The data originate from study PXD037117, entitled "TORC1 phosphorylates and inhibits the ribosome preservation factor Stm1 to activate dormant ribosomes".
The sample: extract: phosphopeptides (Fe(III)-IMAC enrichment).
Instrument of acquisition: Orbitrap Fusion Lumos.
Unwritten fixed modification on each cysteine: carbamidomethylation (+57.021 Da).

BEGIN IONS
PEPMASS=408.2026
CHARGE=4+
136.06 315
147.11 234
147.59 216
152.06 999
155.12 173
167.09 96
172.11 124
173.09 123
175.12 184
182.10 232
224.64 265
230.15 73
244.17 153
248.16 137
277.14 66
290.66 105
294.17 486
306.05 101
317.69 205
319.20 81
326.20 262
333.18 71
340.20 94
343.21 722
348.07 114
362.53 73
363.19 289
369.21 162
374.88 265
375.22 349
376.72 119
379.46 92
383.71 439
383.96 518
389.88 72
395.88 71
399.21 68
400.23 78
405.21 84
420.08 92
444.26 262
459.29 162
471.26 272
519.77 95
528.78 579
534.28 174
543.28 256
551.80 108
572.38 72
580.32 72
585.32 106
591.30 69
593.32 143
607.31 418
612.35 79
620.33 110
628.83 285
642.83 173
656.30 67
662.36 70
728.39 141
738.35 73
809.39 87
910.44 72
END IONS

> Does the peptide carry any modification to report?
Yes. Mods: phosphorylation on S3.

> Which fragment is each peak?
147.11 y1+ +K
248.16 y2+ +T
319.20 y3+ +A
728.39 y7+
471.26 y9++ +GR
528.78 y10++ +D
585.32 y11++ +I
294.17 b2+ +RH
147.59 b2++
656.30 b11++
230.15 y2-H2O+
519.77 y10-H2O++
277.14 b2-NH3+
363.19 b3-H3PO4+
182.10 b3-H3PO4++
591.30 b5-H3PO4+
543.28 b10-H3PO4++
607.31 b11-H3PO4++
642.83 b12-H3PO4++
383.71 prec-H3PO4++++
383.96 prec-H3PO4++++ iso1

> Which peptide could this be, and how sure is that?
RHS(+79.97)IDGRPPSQATK
ID confidence: 99%

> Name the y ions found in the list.
y1, y2, y3, y7, y9, y10 and y11.

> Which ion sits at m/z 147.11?
m/z 147.11 represents y1+, namely the last residue (K), charge 1+.

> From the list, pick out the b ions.
b2 and b11.